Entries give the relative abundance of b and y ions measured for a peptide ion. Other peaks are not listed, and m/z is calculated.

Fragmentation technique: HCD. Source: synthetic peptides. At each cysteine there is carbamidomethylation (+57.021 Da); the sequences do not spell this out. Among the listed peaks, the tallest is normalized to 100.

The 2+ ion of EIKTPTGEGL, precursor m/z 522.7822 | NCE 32
132.10 77 y(1)+
189.12 100 y(2)+
243.13 6 b(2)+
318.17 4 y(3)+
472.28 5 b(4)+
573.29 15 y(6)+
670.38 7 b(6)+
674.34 8 y(7)+
727.40 13 b(7)+
802.43 33 y(8)+
856.44 18 b(8)+
913.46 21 b(9)+

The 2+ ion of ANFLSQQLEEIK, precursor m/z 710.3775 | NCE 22
147.11 26 y(1)+
186.09 34 b(2)+
260.20 13 y(2)+
333.16 67 b(3)+
389.24 16 y(3)+
446.24 24 b(4)+
487.76 2 y(8)++
518.28 19 y(4)+
533.27 8 b(5)+
544.30 3 y(9)++
617.84 39 y(10)++
631.37 13 y(5)+
661.33 4 b(6)+
674.86 5 y(11)++
759.42 15 y(6)+
789.39 5 b(7)+
887.48 22 y(7)+
902.47 7 b(8)+
974.52 100 y(8)+
1031.52 5 b(9)+
1087.60 36 y(9)+
1160.56 7 b(10)+
1234.67 13 y(10)+
1273.64 10 b(11)+

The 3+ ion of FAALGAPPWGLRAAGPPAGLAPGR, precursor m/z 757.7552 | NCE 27
219.11 20 b(2)+
290.15 31 b(3)+
403.23 3 b(4)+
418.24 2 y(9)++
460.26 3 b(5)+
531.29 7 b(6)+
680.89 2 y(15)++
738.43 2 y(8)+
822.46 6 y(17)++
870.99 100 y(18)++
906.51 13 y(19)++
935.02 63 y(20)++
936.52 12 b(20)++
991.56 15 y(21)++
1027.08 12 y(22)++

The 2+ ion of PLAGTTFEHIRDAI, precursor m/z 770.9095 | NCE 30
211.14 100 b(2)+
282.18 53 b(3)+
339.20 13 b(4)+
474.27 38 y(4)+
587.35 22 y(5)+
630.32 11 y(11)++
665.84 82 y(12)++
669.84 39 b(12)++
705.36 43 b(13)++
722.38 40 y(13)++
724.41 34 y(6)+
853.45 37 y(7)+
954.47 14 b(9)+
1000.52 32 y(8)+
1101.57 47 y(9)+
1202.62 20 y(10)+
1259.64 65 y(11)+
1330.68 72 y(12)+
1443.76 15 y(13)+

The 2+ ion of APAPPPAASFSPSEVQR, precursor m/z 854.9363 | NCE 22
169.10 3 b(2)+
175.12 1 y(1)+
240.13 2 b(3)+
337.19 5 b(4)+
434.24 2 b(5)+
602.33 2 b(7)+
638.32 1 y(12)++
673.37 2 b(8)+
686.85 9 y(13)++
715.37 2 y(6)+
735.37 100 y(14)++
770.89 22 y(15)++
802.41 4 y(7)+
819.42 3 y(16)++
949.47 1 y(8)+
1036.51 4 y(9)+
1107.54 2 y(10)+
1275.63 3 y(12)+
1372.69 9 y(13)+
1469.74 2 y(14)+
1540.78 2 y(15)+

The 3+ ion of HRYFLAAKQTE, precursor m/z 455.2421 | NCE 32
148.06 38 y(1)+
229.12 11 b(3)++
249.11 28 y(2)+
288.65 100 y(5)++
294.17 15 b(2)+
302.65 47 b(4)++
359.20 40 b(5)++
377.17 8 y(3)+
380.71 14 y(7)++
394.71 45 b(6)++
430.23 25 b(7)++
457.23 21 b(3)+
494.28 10 b(8)++
505.26 15 y(4)+
558.31 26 b(9)++
576.30 39 y(5)+
604.30 68 b(4)+
608.83 6 b(10)++
647.34 19 y(6)+
717.38 28 b(5)+
760.42 10 y(7)+
788.42 24 b(6)+
859.46 35 b(7)+

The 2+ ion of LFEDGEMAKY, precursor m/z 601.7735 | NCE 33
182.08 16 y(1)+
261.16 59 b(2)+
310.18 59 y(2)+
381.21 31 y(3)+
390.20 5 b(3)+
512.25 25 y(4)+
545.23 2 y(9)++
641.30 4 y(5)+
698.32 36 y(6)+
813.34 55 y(7)+
822.33 1 b(7)+
942.39 100 y(8)+
1089.46 42 y(9)+

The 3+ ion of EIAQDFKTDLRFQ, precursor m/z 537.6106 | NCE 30
147.08 21 y(1)+
243.13 21 b(2)+
294.14 5 y(2)+
450.25 10 y(3)+
454.25 15 y(7)++
527.79 26 y(8)++
563.33 31 y(4)+
585.30 51 y(9)++
649.33 26 y(10)++
678.36 15 y(5)+
684.85 100 y(11)++
741.39 5 y(12)++
779.40 31 y(6)+
907.50 8 y(7)+
1054.57 3 y(8)+
1169.59 5 y(9)+

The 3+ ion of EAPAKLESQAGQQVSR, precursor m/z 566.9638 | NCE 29
175.12 8 y(1)+
201.09 13 b(2)+
262.15 24 y(2)+
309.17 3 y(5)++
337.68 5 y(6)++
361.22 28 y(3)+
373.20 5 y(7)++
489.28 52 y(4)+
617.34 29 y(5)+
665.86 19 y(12)++
674.36 100 y(6)+
701.38 14 y(13)++
739.40 1 b(7)+
745.40 63 y(7)+
749.90 70 y(14)++
785.42 2 y(15)++
826.43 5 b(8)+
873.45 6 y(8)+
960.49 10 y(9)+
1089.53 13 y(10)+
1202.61 9 y(11)+

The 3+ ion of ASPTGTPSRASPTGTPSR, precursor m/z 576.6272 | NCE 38
159.08 11 b(2)+
175.12 11 y(1)+
256.13 4 b(3)+
357.18 4 b(4)+
358.19 3 y(7)++
359.20 9 y(3)+
428.22 1 b(9)++
517.27 8 y(5)+
558.79 1 y(11)++
607.32 49 y(12)++
618.32 5 y(6)+
657.84 10 y(13)++
686.35 80 y(14)++
715.37 25 y(7)+
736.88 100 y(15)++
777.38 3 b(17)++
785.40 25 y(16)++
802.41 6 y(8)+
855.43 4 b(9)+
873.44 8 y(9)+
1013.50 4 b(11)+